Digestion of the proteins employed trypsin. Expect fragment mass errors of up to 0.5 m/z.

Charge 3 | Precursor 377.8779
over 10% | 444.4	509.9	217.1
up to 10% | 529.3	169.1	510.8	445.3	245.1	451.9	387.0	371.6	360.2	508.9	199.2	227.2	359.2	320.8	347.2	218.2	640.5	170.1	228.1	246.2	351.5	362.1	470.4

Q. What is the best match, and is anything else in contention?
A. LMDALLKGDR
Confidence in the match: 99%

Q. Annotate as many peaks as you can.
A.
  217.1 a(2)+
  227.2 b(2)-H2O+
  245.1 b(2)+
  360.2 b(3)+
  387.0 y(7)++
  444.4 y(8)++
  509.9 y(9)++

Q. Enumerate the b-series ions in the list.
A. b2 and b3.

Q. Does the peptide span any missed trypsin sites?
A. 1 altogether: after K7.